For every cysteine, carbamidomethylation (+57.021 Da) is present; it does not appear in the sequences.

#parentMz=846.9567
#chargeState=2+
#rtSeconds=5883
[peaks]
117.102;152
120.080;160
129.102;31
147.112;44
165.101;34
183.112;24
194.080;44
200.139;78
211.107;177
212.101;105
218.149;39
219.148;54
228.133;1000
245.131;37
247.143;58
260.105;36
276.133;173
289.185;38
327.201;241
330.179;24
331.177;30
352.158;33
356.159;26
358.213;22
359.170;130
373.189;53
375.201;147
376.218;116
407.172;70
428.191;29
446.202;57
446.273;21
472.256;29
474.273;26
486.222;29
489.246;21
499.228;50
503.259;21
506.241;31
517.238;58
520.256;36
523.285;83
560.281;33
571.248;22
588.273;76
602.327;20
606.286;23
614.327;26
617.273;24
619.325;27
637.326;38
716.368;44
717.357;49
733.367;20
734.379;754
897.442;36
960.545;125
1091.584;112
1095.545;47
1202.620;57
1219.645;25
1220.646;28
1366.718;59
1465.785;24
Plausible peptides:
- VQVFQMLLPNFSAAK, probability 0.99
PTMs: none
Molecular formula: C79H125N19O20S
Theoretical neutral mass: 1691.9069 Da
Precursor mass error: -4.8 ppm
Share of listed intensity explained: 86%
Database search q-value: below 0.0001
Protein: peptidylprolyl isomerase (NITMOv2_4628, A0A0K2GJH1)
Taxon: Nitrospira moscoviensis
Observed mass: 1691.899 Da
Matched peaks: 147.112 -> y1 | 218.149 -> y2 | 289.185 -> y3 | 376.218 -> y4 | 523.285 -> y5 | 637.326 -> y6 | 734.379 -> y7 | 960.545 -> y9 | 1091.584 -> y10 | 1219.645 -> y11 | 1366.718 -> y12 | 1465.785 -> y13 | 228.133 -> b2 | 327.201 -> b3 | 474.273 -> b4 | 602.327 -> b5 | 733.367 -> b6 | 129.102 -> y1-H2O | 716.368 -> y7-H2O | 717.357 -> y7-NH3 | 1202.620 -> y11-NH3 | 211.107 -> b2-NH3 | 200.139 -> a2 | 446.273 -> a4 | 212.101 -> int(PN) | 219.148 -> int(VF-CO) | 245.131 -> int(ML) | 247.143 -> int(VF) | 260.105 -> int(QM) | 276.133 -> int(FQ) | 358.213 -> int(MLL) | 359.170 -> int(PNF) | 373.189 -> int(QML) | 375.201 -> int(QVF) | 407.172 -> int(FQM) | 446.202 -> int(PNFS) | 472.256 -> int(LPNF) | 503.259 -> int(QVFQ) | 506.241 -> int(VFQM) | 517.238 -> int(PNFSA) | 520.256 -> int(FQML) | 588.273 -> int(PNFSAA) | 120.080 -> F immonium | 1220.646 -> y11 M+1

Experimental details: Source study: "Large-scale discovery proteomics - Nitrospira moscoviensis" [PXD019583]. The sample was taken from Nitrospira moscoviensis. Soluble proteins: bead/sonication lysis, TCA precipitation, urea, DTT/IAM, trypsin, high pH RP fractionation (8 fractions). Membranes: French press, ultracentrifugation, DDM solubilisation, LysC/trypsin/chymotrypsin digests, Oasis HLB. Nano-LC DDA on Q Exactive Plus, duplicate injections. Peptides were produced with trypsin as the protease.